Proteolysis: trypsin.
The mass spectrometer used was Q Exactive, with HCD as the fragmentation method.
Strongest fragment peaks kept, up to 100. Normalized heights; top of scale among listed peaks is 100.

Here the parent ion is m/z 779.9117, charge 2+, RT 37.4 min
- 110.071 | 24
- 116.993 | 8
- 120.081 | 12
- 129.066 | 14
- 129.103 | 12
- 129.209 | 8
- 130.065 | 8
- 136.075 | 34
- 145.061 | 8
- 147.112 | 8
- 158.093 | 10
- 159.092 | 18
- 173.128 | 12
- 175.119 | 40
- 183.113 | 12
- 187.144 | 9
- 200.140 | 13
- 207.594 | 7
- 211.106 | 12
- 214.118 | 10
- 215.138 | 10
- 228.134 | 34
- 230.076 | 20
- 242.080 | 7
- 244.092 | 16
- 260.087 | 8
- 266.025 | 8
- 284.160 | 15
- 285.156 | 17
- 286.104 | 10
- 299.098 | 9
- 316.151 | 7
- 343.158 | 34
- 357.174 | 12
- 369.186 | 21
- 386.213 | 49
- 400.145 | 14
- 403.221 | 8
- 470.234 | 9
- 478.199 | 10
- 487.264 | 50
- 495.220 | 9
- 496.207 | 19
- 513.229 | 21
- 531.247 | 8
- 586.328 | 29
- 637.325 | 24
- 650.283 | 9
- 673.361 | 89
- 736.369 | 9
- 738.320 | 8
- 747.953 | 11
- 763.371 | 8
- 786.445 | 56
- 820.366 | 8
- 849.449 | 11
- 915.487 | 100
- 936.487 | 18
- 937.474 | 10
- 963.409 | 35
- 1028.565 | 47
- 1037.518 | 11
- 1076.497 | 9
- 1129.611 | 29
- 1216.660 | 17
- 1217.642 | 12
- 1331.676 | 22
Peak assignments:
- 175.119: y1 +R
- 386.213: y3 +PN
- 487.264: y4 +T
- 586.328: y5 +V
- 673.361: y6 +S
- 786.445: y7 +I
- 915.487: y8 +E
- 1028.565: y9 +I
- 1129.611: y10 +T
- 1216.660: y11 +S
- 1331.676: y12 +D
- 228.134: b2 +LN
- 343.158: b3 +D
- 531.247: b5 +ST
- 158.093: y1-17
- 369.186: y3-17
- 470.234: y4-17
- 211.106: b2-17
- 513.229: b5-18
- 200.140: a2
- 187.144: int(TI-28)
- 215.138: int(TI)
- 230.076: int(ND)
Candidates: {"LNDSTIEISVTPNR": 0.99}
Modified residues: none | Molecular formula: C65H111N19O25 | Calculated mass: 1557.7999 Da | Mass error: +5.8 ppm | Share of listed intensity explained: 57% | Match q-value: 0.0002 | Neutral mass: 1557.809 Da | Residues the ladder does not order: L1-N2, P12-N13